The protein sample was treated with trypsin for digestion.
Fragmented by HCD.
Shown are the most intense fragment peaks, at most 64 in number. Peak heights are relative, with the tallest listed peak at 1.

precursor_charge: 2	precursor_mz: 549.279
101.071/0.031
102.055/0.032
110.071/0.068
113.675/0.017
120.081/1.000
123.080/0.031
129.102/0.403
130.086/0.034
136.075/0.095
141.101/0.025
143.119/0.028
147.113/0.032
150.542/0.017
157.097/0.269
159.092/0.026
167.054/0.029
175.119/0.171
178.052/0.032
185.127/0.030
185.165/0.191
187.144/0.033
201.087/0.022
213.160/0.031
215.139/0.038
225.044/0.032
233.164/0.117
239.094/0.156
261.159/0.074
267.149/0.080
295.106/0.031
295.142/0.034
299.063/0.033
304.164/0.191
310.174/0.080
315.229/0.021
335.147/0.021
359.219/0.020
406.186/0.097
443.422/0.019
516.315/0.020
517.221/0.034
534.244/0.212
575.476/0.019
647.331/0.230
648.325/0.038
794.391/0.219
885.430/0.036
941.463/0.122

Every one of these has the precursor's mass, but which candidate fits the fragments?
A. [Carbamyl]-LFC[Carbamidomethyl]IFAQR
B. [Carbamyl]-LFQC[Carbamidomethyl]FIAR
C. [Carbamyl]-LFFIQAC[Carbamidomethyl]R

C = [Carbamyl]-LFFIQAC[Carbamidomethyl]R. The b and y ions that match come to 5 for A, 5 for B and 9 for C.

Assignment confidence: 99%
Labelled peaks: 101.071 (Imm-Q), 120.081 (Imm-F), 129.102 (a1), 157.097 (b1), 175.119 (y1), 233.164 (internal FI-CO), 261.159 (internal FI), 267.149 (internal FF-CO), 295.142 (internal FF), 304.164 (b2), 335.147 (y2), 406.186 (y3), 517.221 (y4-NH3), 534.244 (y4), 647.331 (y5), 794.391 (y6), 941.463 (y7)